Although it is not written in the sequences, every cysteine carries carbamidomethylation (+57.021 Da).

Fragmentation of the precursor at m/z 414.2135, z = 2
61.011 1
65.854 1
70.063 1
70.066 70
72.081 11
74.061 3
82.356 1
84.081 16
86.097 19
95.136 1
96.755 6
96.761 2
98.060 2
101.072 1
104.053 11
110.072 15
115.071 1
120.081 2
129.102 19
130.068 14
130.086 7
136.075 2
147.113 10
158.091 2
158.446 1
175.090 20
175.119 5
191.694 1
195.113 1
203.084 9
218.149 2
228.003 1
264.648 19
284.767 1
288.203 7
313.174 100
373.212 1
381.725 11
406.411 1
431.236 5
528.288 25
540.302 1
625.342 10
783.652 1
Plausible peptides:
  MAPPNAAR, probability 0.95
Formula: C34H58N12O10S
Calculated monoisotopic mass: 826.4120 Da
Mass error: +0.6 ppm
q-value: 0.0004
Protein: Cytosol aminopeptidase domain-containing protein (TRIADDRAFT_28416, B3S3I1)
Location: 119-126
Precursor neutral mass: 826.412 Da
Residues whose order the peaks leave open: M1-A2, N5-A7
Labelled peaks: P immonium = 70.07, M immonium = 104.05, y1-NH3+ = 158.09, a2+ = 175.09, y1+ = 175.12, int. PP = 195.11, b2+ = 203.08, y5++ = 264.65, y6++ = 313.17, y4+ = 431.24, y5+ = 528.29, y6+ = 625.34

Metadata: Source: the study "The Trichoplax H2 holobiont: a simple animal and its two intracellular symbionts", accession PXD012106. Taxon: Trichoplax sp. H2. Sample conditions: material: whole animals. Digestion protease: trypsin. Instrument and fragmentation method: Q Exactive, HCD.